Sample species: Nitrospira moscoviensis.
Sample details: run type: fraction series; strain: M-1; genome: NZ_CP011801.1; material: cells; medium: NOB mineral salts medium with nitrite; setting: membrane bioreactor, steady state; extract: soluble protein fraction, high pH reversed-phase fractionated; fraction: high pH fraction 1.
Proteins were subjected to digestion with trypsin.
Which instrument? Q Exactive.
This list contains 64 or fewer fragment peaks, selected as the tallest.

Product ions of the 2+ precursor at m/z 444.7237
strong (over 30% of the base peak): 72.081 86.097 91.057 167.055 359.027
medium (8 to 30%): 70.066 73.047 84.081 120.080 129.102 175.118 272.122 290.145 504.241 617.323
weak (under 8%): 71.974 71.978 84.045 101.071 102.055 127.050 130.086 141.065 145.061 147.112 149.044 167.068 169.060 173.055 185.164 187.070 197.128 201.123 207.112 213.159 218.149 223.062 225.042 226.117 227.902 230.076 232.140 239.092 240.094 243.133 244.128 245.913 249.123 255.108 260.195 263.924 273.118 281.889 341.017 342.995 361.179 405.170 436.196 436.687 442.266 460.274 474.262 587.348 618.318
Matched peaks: 175.118 -> y1, 290.145 -> y2, 405.170 -> y3, 504.241 -> y4, 617.323 -> y5, 173.055 -> b2, 272.122 -> b3, 273.118 -> y2-NH3, 145.061 -> a2, 244.128 -> a3, 72.081 -> immonium V, 86.097 -> immonium L/I
First choice: GDVLVDDR
Confidence: 0.99
PTMs: none | Formula: C36H61N11O15 | Theoretical neutral mass: 887.4349 Da | Matched intensity: 31% | Bonds covered: 6 of 7 | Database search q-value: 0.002 | Protein: Dihydrolipoyl dehydrogenase (lpd, A0A0K2GBB3) | Precursor neutral mass: 887.433 Da